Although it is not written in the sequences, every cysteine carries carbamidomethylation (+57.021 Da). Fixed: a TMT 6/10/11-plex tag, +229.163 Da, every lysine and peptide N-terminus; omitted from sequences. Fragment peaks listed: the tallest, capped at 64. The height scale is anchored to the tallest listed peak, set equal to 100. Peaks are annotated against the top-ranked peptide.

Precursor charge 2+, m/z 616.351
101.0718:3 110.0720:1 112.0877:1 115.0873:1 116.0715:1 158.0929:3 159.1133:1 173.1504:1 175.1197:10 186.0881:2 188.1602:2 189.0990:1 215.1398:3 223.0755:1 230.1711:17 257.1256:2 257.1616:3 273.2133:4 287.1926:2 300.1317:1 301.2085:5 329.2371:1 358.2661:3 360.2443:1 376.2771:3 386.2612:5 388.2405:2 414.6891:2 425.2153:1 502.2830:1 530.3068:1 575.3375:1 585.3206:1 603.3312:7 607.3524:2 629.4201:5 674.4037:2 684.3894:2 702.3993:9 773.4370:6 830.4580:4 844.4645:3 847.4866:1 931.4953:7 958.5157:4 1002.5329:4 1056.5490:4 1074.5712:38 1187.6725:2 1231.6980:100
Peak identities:
  175.12 y1 +R
  530.31 y5
  844.46 y9
  931.50 y10 +S
  301.21 b1 +A
  388.24 b2 +S
  502.28 b4 +GG
  603.33 b5 +T
  702.40 b6 +V
  773.44 b7 +A
  830.46 b8 +G
  958.52 b9 +Q
  158.09 y1-NH3
  257.16 y2-NH3
  585.32 b5-H2O
  684.39 b6-H2O
  273.21 a1
  360.24 a2
  575.34 a5
  674.40 a6
  607.35 precursor-H2O^2+
  1231.70 precursor
  257.13 int(AGQ)
  101.07 imm(Q)
  112.09 imm(R-NH3)
  230.17 intact tag
Interpretation: ASGGTVAGQVR
Reliability: 0.99
Modifications: only the fixed ones
Molecular formula: C48[13C]4H91N16[15N]O17
Calculated monoisotopic mass: 1230.6883 Da
Explained intensity: 69%
Bond coverage: 9 of 10
Species: Cupriavidus necator
Observed mass: 1230.687 Da
Order not shown by the fragments: none

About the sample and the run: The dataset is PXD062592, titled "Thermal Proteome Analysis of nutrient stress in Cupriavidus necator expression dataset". The biological material was derived from Cupriavidus necator H16. The sample: strain: H16; material: cells. Digestion protease: trypsin. The peptides were measured on Q Exactive. Fragment m/z values are singly charged equivalents where a charge could be assigned, and as recorded otherwise.